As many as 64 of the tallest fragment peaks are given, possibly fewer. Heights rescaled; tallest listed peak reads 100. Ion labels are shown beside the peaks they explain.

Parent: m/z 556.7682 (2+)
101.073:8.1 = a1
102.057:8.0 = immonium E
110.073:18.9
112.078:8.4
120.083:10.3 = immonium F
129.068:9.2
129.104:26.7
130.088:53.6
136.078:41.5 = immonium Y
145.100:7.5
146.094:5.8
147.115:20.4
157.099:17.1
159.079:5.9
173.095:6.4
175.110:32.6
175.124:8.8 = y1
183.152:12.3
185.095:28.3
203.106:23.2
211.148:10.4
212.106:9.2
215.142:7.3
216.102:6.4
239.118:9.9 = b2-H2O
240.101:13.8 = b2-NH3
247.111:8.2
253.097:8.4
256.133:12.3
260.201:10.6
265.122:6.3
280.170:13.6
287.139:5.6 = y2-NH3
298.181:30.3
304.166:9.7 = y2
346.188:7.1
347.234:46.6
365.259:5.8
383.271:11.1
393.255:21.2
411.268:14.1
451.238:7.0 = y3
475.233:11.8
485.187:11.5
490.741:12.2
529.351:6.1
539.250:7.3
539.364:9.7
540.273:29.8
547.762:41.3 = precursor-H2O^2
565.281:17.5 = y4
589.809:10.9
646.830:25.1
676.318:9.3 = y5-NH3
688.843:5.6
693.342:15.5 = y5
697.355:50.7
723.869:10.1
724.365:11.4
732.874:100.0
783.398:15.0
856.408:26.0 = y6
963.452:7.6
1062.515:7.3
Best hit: QQYQNFER
Reliability: confident
Molecular formula: C48H69N15O16 | Precursor mass error: +15.4 ppm | Cleavages seen: 6 of 7 | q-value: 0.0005 | Species: Carnobacterium divergens | Measured neutral mass: 1111.522 Da

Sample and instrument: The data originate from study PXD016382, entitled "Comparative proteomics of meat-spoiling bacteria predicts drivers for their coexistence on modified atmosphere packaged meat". Sample conditions: material: bacterial cells; medium: meat simulation medium; time: exponential growth phase. Proteolysis: trypsin. The instrument was Q Exactive HF-X, and the fragmentation method was HCD.